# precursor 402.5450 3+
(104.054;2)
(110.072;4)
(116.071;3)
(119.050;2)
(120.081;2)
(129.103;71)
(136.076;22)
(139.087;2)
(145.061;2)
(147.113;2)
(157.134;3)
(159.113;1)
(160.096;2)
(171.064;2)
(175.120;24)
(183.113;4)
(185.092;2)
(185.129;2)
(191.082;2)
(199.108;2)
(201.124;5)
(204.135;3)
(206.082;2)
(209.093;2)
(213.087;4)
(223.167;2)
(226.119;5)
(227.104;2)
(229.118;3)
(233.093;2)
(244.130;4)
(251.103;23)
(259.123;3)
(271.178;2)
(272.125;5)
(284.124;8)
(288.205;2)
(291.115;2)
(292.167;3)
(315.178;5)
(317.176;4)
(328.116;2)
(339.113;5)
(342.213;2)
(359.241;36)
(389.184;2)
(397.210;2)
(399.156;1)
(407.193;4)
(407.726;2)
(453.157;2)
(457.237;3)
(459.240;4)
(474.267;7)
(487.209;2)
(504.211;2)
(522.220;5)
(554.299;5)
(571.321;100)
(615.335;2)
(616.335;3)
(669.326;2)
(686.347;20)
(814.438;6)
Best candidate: IDYKDPDALR
Probability correct: 0.99
Alternatives: none in contention
Mods: none
Calculated mass: 1204.6088 Da
Precursor error: +3.6 ppm
Source protein: Small ribosomal subunit protein bS18 (rpsR, A0A0B7GW71)
Position in protein: 49-58
Measured neutral mass: 1204.613 Da
Assigned peaks: y5 (571.321), y3 (359.241), y1 (175.120), imm Y (136.076), y6 (686.347), internal PDA (284.124), y4 (474.267), y7 (814.438), y5-NH3 (554.299), internal DYKD (522.220), a2 (201.124), internal DYK (407.193), internal KD (244.130), internal DP (213.087), internal YK (292.167), internal AL-CO (157.134), b2 (229.118), y4-NH3 (457.237), internal PDAL (397.210), internal DPD (328.116), y7++ (407.726), y2-NH3 (271.178), internal DP-CO (185.092), y2 (288.205), y3-NH3 (342.213), internal AL (185.129), y6-NH3 (669.326)

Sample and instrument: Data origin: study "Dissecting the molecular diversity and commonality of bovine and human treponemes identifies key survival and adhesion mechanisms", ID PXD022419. Recorded for this sample: material: cell pellet. The peptides result from digestion with trypsin. These spectra were measured on Q Exactive.